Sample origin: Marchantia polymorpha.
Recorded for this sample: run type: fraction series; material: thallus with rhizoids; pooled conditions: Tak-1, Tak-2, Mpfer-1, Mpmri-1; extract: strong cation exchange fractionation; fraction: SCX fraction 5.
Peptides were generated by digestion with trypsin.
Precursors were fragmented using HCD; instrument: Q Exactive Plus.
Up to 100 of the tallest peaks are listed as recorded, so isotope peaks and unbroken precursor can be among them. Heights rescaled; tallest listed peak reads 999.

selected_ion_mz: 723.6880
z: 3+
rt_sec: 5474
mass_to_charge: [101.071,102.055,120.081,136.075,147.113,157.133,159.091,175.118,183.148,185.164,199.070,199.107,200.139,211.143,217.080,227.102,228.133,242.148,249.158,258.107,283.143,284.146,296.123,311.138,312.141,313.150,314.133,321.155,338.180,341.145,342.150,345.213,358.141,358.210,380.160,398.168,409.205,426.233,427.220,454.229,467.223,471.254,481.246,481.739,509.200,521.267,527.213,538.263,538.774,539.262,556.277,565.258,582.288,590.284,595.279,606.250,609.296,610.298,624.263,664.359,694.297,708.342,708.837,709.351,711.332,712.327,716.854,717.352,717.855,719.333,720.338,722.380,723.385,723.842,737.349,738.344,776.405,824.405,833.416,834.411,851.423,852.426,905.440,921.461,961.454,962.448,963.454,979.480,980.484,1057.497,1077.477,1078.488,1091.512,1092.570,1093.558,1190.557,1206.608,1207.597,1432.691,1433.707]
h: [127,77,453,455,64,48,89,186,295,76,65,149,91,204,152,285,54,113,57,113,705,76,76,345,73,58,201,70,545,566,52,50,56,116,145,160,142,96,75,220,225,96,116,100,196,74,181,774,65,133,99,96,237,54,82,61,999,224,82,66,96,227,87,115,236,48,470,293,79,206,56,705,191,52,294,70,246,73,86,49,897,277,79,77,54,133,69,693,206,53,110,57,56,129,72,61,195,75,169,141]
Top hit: FYSEPIPENLQELAAEYR - 99%
Mods: none
Calculated monoisotopic mass: 2168.0426 Da
Explained intensity: 79%
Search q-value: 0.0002
Source protein: Elongation factor G, chloroplastic (AXG93_4577s1040, A0A176W5Y1)
Location: 287-304
Taxon: Marchantia polymorpha
Labelled peaks: {"101.071": "imm(Q)", "102.055": "imm(E)", "120.081": "imm(F)", "136.075": "imm(Y)", "175.118": "y1", "183.148": "internal PI-CO", "199.070": "internal SE-H2O", "199.107": "internal EP-CO", "200.139": "internal NL-CO", "211.143": "internal PI", "217.080": "internal SE", "227.102": "internal EP", "228.133": "internal NL", "242.148": "internal LQ", "258.107": "internal QE", "283.143": "a2", "284.146": "a2 M+1", "296.123": "internal SEP-H2O", "311.138": "b2", "312.141": "b2 M+1", "314.133": "internal SEP", "321.155": "y2-NH3", "338.180": "y2", "341.145": "internal PEN", "342.150": "internal PEN M+1", "380.160": "b3-H2O", "398.168": "b3", "427.220": "internal SEPI", "454.229": "internal IPEN", "467.223": "y3", "509.200": "b4-H2O", "527.213": "b4", "538.263": "y4", "539.262": "y4 M+1", "582.288": "internal PENLQ", "606.250": "b5-H2O", "609.296": "y5", "610.298": "y5 M+1", "624.263": "b5", "664.359": "internal PIPENL", "708.342": "y12-NH3^2", "709.351": "a6", "711.332": "internal PENLQE", "716.854": "y12^2", "717.352": "y12^2 M+1", "717.855": "y12^2 M+2", "719.333": "b6-H2O", "720.338": "b6-H2O M+1", "737.349": "b6", "833.416": "y7-H2O", "851.423": "y7", "852.426": "y7 M+1", "962.448": "y8-NH3", "963.454": "y8-NH3 M+1", "979.480": "y8", "980.484": "y8 M+1", "1077.477": "b9", "1078.488": "b9 M+1", "1092.570": "y9", "1190.557": "b10", "1206.608": "y10", "1432.691": "y12"}